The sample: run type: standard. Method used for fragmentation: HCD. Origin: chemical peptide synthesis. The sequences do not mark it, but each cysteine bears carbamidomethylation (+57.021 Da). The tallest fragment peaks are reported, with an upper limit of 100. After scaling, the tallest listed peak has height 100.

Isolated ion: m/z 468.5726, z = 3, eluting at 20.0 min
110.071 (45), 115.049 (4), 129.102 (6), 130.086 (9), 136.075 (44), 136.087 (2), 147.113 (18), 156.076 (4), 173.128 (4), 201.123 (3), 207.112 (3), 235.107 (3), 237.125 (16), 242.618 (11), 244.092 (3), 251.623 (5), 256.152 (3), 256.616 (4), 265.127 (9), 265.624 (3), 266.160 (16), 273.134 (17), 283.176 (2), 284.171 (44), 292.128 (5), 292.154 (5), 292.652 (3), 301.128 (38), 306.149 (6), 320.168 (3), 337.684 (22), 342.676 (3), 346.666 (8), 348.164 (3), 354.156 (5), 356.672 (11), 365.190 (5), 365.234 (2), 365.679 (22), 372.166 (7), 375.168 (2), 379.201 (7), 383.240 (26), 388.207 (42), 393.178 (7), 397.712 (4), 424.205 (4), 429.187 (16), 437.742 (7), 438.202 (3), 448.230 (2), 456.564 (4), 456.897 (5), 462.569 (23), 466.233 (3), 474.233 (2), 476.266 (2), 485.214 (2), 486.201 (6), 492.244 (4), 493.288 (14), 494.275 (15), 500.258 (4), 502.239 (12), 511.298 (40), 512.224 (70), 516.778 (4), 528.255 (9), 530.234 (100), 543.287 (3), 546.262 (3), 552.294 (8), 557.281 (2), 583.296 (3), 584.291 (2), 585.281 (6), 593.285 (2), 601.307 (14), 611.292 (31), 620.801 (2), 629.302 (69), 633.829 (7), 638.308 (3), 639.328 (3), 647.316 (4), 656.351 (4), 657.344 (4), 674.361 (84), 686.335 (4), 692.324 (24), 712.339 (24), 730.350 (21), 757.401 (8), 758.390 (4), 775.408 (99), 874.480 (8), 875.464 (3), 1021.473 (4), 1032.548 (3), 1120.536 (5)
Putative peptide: HYAGTVTYQVHK, 99%
PTMs: none
Bond coverage: 11 of 11
Order taken from the database: none
Annotated peaks: 110.071 H immonium, 129.102 y1-H2O, 130.086 y1-NH3, 136.075 Y immonium, 147.113 y1, 173.128 internal TV-CO, 201.123 internal TV, 207.112 internal YA-CO, 235.107 internal YA, 256.152 y4 2+, 256.616 b5-H2O 2+, 265.624 b5 2+, 266.160 y2-H2O, 273.134 a2, 284.171 y2, 292.128 internal YQ, 301.128 b2, 306.149 b6-H2O 2+, 337.684 y5 2+, 354.156 b3-H2O, 356.672 b7-H2O 2+, 365.190 internal QVH, 365.679 b7 2+, 372.166 b3, 375.168 internal TYQ-H2O, 379.201 y6-H2O 2+, 383.240 y3, 388.207 y6 2+, 393.178 internal TYQ, 429.187 b4, 437.742 y7 2+, 438.202 b8-H2O 2+, 462.569 parent-H2O 3+, 492.244 internal VTYQ, 493.288 y4-H2O, 494.275 y4-NH3, 502.239 b9-H2O 2+, 511.298 y4, 512.224 b5-H2O, 516.778 y9 2+, 528.255 internal YQVH, 530.234 b5, 543.287 y10-H2O 2+, 552.294 y10 2+, 601.307 a6, 611.292 b6-H2O, 629.302 b6, 633.829 y11 2+, 674.361 y5, 712.339 b7-H2O, 730.350 b7, 757.401 y6-H2O, 775.408 y6, 874.480 y7, 1021.473 b9, 1032.548 y9, 1120.536 b10